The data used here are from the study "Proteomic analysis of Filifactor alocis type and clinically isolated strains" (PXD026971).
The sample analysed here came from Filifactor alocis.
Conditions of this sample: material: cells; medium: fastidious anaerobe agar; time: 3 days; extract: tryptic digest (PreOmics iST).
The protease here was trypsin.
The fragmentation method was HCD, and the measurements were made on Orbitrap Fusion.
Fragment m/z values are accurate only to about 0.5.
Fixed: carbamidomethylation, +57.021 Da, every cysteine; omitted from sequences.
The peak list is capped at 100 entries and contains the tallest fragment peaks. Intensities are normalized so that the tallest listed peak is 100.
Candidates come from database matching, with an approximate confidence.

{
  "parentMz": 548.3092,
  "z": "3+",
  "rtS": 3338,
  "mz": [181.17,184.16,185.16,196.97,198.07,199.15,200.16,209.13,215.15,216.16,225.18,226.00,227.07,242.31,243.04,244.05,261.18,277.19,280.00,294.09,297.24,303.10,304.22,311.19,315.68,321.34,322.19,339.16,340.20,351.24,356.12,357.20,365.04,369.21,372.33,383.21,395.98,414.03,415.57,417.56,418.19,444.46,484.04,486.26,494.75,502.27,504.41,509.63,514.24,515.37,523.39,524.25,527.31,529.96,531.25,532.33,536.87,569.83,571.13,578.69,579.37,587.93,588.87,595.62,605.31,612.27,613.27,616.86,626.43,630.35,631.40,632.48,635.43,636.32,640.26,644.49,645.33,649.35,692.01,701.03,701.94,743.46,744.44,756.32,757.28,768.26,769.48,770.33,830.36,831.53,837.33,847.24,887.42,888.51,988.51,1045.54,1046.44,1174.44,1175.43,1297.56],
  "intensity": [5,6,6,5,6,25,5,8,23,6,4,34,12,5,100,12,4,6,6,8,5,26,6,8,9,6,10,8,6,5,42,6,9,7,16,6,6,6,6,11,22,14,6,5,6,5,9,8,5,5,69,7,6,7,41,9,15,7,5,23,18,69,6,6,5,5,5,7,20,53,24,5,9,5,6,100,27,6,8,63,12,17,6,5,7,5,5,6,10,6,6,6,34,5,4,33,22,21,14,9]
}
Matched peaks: 226.00 [b2-NH3], 243.04 [b2], 303.10 [y2], 315.68 [y5^2], 356.12 [b3], 357.20 [b3+i], 372.33 [y6^2], 418.19 [y3], 444.46 [y8^2], 494.75 [y9^2], 523.39 [y10^2], 531.25 [y4], 532.33 [y4+i], 587.93 [y11^2], 612.27 [y5-H2O], 630.35 [y5], 631.40 [y5+i], 635.43 [y12-H2O^2], 644.49 [y12^2], 692.01 [y13-H2O^2], 701.03 [y13^2], 743.46 [y6], 744.44 [y6+i], 756.32 [b7], 830.36 [y7], 831.53 [y7+i], 887.42 [y8], 888.51 [y8+i], 988.51 [y9], 1045.54 [y10], 1046.44 [y10+i], 1174.44 [y11], 1175.43 [y11+i]
Match: NQILEGTGSIVIDRK, 0.99
PTMs: none | Calculated monoisotopic mass: 1641.9050 Da | Precursor mass error: +0.5 ppm | Bonds covered: 12 of 14 | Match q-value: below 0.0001 | Protein match: Amidinotransferase family protein (HMPREF0389_00349, D6GRZ3) | Location: 137-151 | Organism: Filifactor alocis | Measured neutral mass: 1641.906 Da | Order taken from the database: N1-Q2, R14-K15